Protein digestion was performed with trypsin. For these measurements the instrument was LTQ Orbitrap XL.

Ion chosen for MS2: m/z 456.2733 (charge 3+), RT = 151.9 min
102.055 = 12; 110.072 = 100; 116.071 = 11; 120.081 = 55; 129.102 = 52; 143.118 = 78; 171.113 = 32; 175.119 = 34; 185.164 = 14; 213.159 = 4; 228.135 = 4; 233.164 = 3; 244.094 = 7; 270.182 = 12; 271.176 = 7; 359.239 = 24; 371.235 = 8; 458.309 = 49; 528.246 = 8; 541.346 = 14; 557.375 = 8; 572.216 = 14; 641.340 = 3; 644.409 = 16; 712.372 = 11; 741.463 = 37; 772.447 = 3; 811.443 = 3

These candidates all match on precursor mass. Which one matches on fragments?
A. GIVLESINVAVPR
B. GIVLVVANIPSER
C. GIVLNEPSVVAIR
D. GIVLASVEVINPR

C; GIVLNEPSVVAIR.

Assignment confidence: almost certain, 99%
Fragment matches: 102.055 [immonium E]; 143.118 [a2]; 171.113 [b2]; 175.119 [y1]; 185.164 [IV-CO internal]; 213.159 [IV internal]; 228.135 [LN internal]; 244.094 [NE internal]; 270.182 [b3]; 271.176 [y2-NH3]; 359.239 [y3]; 371.235 [y7++]; 458.309 [y4]; 557.375 [y5]; 644.409 [y6]; 741.463 [y7]